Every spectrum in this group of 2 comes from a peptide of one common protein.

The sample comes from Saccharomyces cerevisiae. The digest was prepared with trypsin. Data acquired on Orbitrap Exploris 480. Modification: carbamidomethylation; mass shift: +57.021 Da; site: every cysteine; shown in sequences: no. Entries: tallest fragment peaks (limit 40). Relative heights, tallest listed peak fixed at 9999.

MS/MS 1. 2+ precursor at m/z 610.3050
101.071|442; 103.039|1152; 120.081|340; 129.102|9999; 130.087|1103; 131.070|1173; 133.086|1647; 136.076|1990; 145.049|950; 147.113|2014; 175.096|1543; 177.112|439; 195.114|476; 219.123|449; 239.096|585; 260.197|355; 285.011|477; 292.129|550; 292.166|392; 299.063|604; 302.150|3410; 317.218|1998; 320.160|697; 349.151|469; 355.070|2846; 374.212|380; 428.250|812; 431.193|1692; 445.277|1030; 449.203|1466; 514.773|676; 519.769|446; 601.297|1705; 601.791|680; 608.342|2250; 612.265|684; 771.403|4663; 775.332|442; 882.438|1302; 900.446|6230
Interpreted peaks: 129.102 -> y1-H2O | 900.446 -> y7 | 771.403 -> y6 | 302.150 -> b2-H2O | 608.342 -> y5 | 147.113 -> y1 | 317.218 -> y3 | 136.076 -> Imm-Y | 601.297 -> p-H2O++ | 431.193 -> b3-H2O | 449.203 -> b3 | 882.438 -> y7-H2O | 130.087 -> y1-NH3 | 445.277 -> y4 | 428.250 -> y4-NH3 | 320.160 -> b2 | 612.265 -> b4 | 601.791 -> p-NH3++ | 514.773 -> y8++ | 292.129 -> int. YQ | 349.151 -> int. YQG | 101.071 -> Imm-Q | 775.332 -> b5 | 292.166 -> a2 | 260.197 -> y2
Assignment: [Formyl]-YKEYYQGLK [85%]

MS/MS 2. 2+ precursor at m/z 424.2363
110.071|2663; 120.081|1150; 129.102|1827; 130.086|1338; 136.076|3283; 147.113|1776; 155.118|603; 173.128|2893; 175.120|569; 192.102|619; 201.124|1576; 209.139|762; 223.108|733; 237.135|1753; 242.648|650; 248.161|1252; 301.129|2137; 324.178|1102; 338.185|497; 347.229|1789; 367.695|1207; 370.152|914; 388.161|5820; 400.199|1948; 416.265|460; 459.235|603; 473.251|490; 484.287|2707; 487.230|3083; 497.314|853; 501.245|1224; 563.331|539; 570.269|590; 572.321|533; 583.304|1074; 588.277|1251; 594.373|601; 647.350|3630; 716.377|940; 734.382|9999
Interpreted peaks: 734.382 -> y6 | 388.161 -> int. SYH | 647.350 -> y5 | 136.076 -> Imm-Y | 487.230 -> int. SYHV | 173.128 -> a2 | 484.287 -> y4 | 110.071 -> Imm-H | 301.129 -> int. YH | 400.199 -> int. YHV | 129.102 -> y1-H2O | 347.229 -> y3 | 147.113 -> y1 | 237.135 -> int. HV | 201.124 -> b2 | 130.086 -> y1-NH3 | 248.161 -> y2 | 501.245 -> b4 | 367.695 -> y6++ | 324.178 -> y5++ | 716.377 -> y6-H2O | 370.152 -> int. SYH-H2O | 209.139 -> int. HV-CO | 242.648 -> y4++ | 338.185 -> int. HVT | 473.251 -> a4
Assignment: LSYHVTK [99%]

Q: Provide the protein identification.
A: Large ribosomal subunit protein mL44 (MRPL3, P36516).

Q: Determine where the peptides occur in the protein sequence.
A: YKEYYQGLK (73-81), LSYHVTK (163-169).

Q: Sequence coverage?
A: The sequence coverage is 16 of 390 residues, equal to 4%.